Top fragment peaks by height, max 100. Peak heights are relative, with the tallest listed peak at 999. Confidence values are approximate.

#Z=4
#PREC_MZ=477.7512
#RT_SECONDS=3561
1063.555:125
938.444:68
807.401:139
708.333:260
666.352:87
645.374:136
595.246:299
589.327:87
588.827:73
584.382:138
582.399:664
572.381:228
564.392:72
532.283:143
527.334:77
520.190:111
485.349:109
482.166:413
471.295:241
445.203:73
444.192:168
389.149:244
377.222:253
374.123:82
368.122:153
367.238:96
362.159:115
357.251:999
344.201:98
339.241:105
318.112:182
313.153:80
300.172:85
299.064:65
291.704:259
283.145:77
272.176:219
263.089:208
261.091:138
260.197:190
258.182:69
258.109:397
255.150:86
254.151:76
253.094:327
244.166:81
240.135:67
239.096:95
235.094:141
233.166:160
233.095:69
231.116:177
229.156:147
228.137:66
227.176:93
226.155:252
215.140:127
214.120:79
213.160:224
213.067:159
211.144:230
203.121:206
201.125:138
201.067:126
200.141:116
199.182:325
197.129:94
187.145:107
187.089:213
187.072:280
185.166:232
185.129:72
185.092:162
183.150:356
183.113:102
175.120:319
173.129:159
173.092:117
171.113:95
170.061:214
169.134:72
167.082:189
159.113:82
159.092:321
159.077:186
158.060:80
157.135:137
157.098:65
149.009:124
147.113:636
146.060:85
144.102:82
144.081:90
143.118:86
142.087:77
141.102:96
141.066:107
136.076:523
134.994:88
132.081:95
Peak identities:
  147.113 y1 +K
  260.197 y2 +L
  357.251 y3 +P
  485.349 y4 +K
  582.399 y5 +P
  291.704 y5++
  1063.555 y9
  532.283 y9++
  588.827 y10++ +I
  645.374 y11++ +L
  258.109 b3 +AGE
  389.149 b4 +M
  520.190 b5 +M
  339.241 y3-H2O
  318.112 internal GEM
  344.201 internal MVL
  362.159 internal MMV
  368.122 internal DHD
  482.166 internal NDHD
  589.327 y10++ iso1
Peptide: AGEMMVLINDHDPKPLK
P(correct): 0.99
Modifications: none
Formula: C83H138N22O25S2
Monoisotopic mass: 1906.9645 Da
Mass error: +5.9 ppm
Explained intensity: 31%
Protein match: DUF2249 domain-containing protein (KsCSTR_40840, Q1Q7J2)
Location: 32-48
Taxon: Kuenenia stuttgartiensis
Precursor neutral mass: 1906.976 Da

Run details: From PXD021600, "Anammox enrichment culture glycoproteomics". Organisms in this study: Candidatus Kuenenia stuttgartensis and Candidatus Brocadia sapporoensis. Digestion enzyme: trypsin. Fragment spectra were generated by HCD and measured on Q Exactive.